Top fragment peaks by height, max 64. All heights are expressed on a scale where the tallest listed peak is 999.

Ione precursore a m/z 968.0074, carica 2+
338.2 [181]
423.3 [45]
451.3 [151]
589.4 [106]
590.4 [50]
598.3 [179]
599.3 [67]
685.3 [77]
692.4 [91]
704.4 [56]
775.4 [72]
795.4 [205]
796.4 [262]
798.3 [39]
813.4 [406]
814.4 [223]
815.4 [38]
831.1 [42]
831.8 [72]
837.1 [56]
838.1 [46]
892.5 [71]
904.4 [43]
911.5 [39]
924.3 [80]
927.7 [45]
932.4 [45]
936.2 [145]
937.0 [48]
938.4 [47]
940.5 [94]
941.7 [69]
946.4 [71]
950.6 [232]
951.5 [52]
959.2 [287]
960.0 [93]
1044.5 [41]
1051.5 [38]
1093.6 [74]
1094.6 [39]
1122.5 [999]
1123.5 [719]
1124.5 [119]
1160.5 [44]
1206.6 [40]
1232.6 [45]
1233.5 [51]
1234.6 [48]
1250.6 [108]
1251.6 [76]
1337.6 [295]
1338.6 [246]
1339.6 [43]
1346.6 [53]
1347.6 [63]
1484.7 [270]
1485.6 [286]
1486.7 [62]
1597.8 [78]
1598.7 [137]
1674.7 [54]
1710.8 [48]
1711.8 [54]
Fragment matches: 338.2 -> b3+ | 423.3 -> a4+ | 451.3 -> b4+ | 589.4 -> y5+ | 590.4 -> y5+ M+1 | 598.3 -> b5+ | 599.3 -> b5+ M+1 | 685.3 -> b6+ | 704.4 -> y6+ | 775.4 -> y7+ | 795.4 -> b7-H2O+ | 796.4 -> b7-NH3+ | 813.4 -> b7+ | 814.4 -> b7+ M+1 | 892.5 -> b8-H2O+ | 938.4 -> y8+ | 959.2 -> parent-H2O++ | 1122.5 -> y10+ | 1123.5 -> y10+ M+1 | 1160.5 -> b10+ | 1232.6 -> y11-H2O+ | 1233.5 -> y11-NH3+ | 1234.6 -> y11-NH3+ M+1 | 1250.6 -> y11+ | 1251.6 -> y11+ M+1 | 1337.6 -> y12+ | 1338.6 -> y12+ M+1 | 1346.6 -> b12+ | 1484.7 -> y13+ | 1485.6 -> y13+ M+1 | 1597.8 -> y14+ | 1710.8 -> y15+ | 1711.8 -> y15+ M+1
Proposed peptide: SHLIFSQPSYADTLISR
Conf.: very high
PTMs: none
Precursor error: +5.4 ppm
Matched intensity: 73%
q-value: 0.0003
Measured neutral mass: 1934.000 Da

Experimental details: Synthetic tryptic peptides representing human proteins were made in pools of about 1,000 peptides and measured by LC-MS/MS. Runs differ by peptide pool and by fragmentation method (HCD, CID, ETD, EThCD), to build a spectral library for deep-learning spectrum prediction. Experimental condition: run type: standard; material: synthetic tryptic peptide pool. Spectra from Orbitrap Fusion ETD, fragmentation method CID. The fragment scans are low resolution (about ±0.5 m/z). Material: synthetic peptides.